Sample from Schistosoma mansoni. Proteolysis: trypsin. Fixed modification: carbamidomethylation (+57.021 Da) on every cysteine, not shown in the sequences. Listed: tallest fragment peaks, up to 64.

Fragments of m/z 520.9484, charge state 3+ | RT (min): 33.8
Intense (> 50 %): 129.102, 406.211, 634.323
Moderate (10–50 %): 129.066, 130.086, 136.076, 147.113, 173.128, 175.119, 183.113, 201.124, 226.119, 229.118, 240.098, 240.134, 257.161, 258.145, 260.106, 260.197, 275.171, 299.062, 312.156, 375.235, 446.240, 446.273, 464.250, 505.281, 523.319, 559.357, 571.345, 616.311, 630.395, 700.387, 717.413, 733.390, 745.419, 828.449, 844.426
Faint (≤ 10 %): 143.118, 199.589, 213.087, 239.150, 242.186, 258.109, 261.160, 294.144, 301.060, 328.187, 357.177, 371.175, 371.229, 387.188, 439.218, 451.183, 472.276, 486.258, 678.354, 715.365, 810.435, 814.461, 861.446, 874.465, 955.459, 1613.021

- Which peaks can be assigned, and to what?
  y1-H2O (129.102), y1-NH3 (130.086), y1 (147.113), internal TV-CO (173.128), internal TV-H2O (183.113), internal TV (201.124), internal VE (229.118), internal EQ-H2O (240.098), b2 (242.186), y2-H2O (257.161), internal EQ (258.109), y2-NH3 (258.145), internal MQ (260.106), y2 (275.171), internal VEV (328.187), internal VEQ (357.177), b3 (371.229), y3 (406.211), b4 (472.276), y4 (505.281), b5 (571.345), y5-H2O (616.311), y5 (634.323), b6 (700.387), y12-H2O++ (715.365), y6 (733.390), b7-H2O (810.435), b7 (828.449), y7-NH3 (844.426), y7 (861.446)

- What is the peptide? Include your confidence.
  #1 IKETVEQVEVMQK (confidence 99%)
Likely interfering peptide: KAYTPQENALATVR (3+), giving y1 (175.119), y3 (375.235), y4 (446.273), b4 (464.250), y5 (559.357), y6 (630.395)